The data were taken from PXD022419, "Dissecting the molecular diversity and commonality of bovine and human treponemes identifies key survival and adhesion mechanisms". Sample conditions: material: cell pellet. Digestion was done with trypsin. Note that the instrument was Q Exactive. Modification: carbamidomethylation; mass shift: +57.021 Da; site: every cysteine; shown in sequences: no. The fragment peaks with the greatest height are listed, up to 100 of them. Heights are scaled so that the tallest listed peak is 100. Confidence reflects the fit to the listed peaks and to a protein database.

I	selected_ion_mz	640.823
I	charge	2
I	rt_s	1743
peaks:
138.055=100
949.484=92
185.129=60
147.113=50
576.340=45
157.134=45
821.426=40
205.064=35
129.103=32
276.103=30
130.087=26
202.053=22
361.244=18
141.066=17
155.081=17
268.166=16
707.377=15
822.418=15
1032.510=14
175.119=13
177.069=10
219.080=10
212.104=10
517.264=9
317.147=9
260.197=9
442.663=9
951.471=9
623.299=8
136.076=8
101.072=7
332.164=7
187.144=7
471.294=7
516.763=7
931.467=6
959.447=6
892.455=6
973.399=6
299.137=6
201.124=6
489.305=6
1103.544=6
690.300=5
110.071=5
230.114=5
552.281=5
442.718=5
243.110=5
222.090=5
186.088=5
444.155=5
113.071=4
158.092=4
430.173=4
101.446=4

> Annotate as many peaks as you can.
y1 at 147.11, y2 at 260.20, y3 at 361.24, y4 at 489.31, y5 at 576.34, y6 at 707.38, y7 at 821.43, y8 at 892.46, y9 at 949.48, b2 at 185.13, b3 at 332.16, y1-H2O at 129.10, y1-NH3 at 130.09, y4-H2O at 471.29, y9-H2O at 931.47, b3-CH4SO at 268.17, a2 at 157.13, internal-AN-CO at 158.09, internal-M[+15.9949]G-CO at 177.07, internal-AN at 186.09, internal-M[+15.9949]G at 205.06, internal-QT-H2O at 212.10, internal-AM[+15.9949] at 219.08, internal-QT at 230.11, internal-GAN at 243.11, internal-AM[+15.9949]G at 276.10, internal-SQT-H2O at 299.14, internal-SQT at 317.15, imm(Q) at 101.07

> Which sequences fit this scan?
IAM[+15.9949]GANMSQTIK
Reliability: 0.99

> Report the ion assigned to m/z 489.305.
m/z 489.305 is labelled y4, which refers to the last 4 residues (QTIK), charge 1+.

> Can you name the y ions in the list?
y1, y2, y3, y4, y5, y6, y7, y8 and y9.